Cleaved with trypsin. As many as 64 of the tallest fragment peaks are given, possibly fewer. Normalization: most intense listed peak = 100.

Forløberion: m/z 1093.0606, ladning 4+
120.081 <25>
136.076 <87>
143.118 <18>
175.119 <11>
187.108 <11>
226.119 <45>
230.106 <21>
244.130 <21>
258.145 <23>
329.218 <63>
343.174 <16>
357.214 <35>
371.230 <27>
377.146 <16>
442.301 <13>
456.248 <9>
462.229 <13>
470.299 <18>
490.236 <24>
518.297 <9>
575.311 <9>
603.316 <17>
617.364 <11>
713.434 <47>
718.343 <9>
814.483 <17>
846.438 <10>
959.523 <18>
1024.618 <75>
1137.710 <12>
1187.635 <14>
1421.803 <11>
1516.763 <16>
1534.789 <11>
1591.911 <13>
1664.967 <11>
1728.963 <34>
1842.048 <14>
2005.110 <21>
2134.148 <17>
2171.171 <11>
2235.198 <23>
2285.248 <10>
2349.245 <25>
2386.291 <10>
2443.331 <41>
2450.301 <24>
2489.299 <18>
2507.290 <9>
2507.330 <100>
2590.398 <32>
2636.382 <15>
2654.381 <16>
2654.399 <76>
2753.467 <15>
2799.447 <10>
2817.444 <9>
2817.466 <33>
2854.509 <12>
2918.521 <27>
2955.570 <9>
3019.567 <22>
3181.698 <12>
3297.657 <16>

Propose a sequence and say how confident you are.
1. VSGILFDNIIDYTTYFGTNTEYIHGIHM(+15.99)LPLTPASGLIR (prob. 99%)

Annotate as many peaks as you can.
120.081 F immonium, 136.076 Y immonium, 175.119 y1, 187.108 b2, 226.119 b3-H2O, 244.130 b3, 258.145 int SGI, 329.218 a4, 357.214 b4, 371.230 int SGIL, 377.146 int FDN, 442.301 a5, 456.248 int DNII, 470.299 b5, 617.364 b6, 713.434 y7, 814.483 y8, 846.438 b8, 959.523 b9, 1024.618 y10, 1137.710 y11, 1187.635 b11, 1421.803 y13, 1534.789 b14-H2O, 1591.911 y15, 1664.967 y16-CH4SO, 1728.963 y16, 1842.048 y17, 2005.110 y18, 2134.148 y19, 2235.198 y20, 2285.248 y21-CH4SO, 2349.245 y21, 2386.291 y22-CH4SO, 2443.331 y23-CH4SO, 2450.301 y22, 2489.299 y23-H2O, 2590.398 y24-CH4SO, 2636.382 y24-H2O, 2654.381 y24, 2753.467 y25-CH4SO, 2799.447 y25-H2O, 2817.444 y25, 2854.509 y26-CH4SO, 2918.521 y26, 3019.567 y27, 3297.657 y29

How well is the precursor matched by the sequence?
The expected m/z is 1093.0608, making the error -0.2 ppm.

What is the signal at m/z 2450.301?
The peak at m/z 2450.301 belongs to y22, i.e. the last 22 residues (TNTEYIHGIHMLPLTPASGLIR), charge 1+.

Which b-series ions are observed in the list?
b2, b3, b4, b5, b6, b8, b9 and b11.